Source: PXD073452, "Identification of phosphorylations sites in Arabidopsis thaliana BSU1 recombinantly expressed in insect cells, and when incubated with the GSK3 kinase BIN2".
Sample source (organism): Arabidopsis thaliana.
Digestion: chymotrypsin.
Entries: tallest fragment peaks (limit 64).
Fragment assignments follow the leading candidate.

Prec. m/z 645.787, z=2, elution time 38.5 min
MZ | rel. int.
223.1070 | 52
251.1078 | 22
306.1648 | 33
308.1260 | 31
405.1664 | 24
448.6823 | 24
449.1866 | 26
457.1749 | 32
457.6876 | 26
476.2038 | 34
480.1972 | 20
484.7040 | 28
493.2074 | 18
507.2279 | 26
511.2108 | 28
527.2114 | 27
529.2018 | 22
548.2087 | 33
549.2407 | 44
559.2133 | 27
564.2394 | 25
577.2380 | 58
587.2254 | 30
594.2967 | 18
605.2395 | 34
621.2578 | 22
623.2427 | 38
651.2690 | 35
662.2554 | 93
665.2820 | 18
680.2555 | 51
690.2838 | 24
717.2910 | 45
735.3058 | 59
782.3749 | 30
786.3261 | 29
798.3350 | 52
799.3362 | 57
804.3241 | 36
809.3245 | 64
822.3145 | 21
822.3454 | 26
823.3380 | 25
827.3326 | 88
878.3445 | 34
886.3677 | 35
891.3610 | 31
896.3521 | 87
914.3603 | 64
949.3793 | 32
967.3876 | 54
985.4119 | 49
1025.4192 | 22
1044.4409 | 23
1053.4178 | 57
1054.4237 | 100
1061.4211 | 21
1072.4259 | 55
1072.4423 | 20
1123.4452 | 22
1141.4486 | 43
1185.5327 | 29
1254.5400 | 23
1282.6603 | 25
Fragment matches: 306.1648 = y3 +SSL; 782.3749 = y9; 308.1260 = b3 +SYG; 623.2427 = b8; 680.2555 = b9 +G; 827.3326 = b10 +F; 914.3603 = b11 +S; 985.4119 = b12 +A; 1072.4259 = b13 +S; 1185.5327 = y14-H2O; 548.2087 = b7-H2O; 605.2395 = b8-H2O; 662.2554 = b9-H2O; 809.3245 = b10-H2O; 896.3521 = b11-H2O; 967.3876 = b12-H2O; 1054.4237 = b13-H2O; 1141.4486 = b14-H2O; 223.1070 = a2; 799.3362 = a10; 886.3677 = a11; 1044.4409 = a13
Best candidate: SYGGGSGGGFSASSL, 0.99
Molecular formula: C54H79N15O22
Calculated monoisotopic mass: 1289.5524 Da
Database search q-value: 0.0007
Protein match: Keratin, type I cytoskeletal 9 (KRT9, P35527)
Position in protein: 72-86
Order taken from the database: S1-G3, G4-S6, S14-L15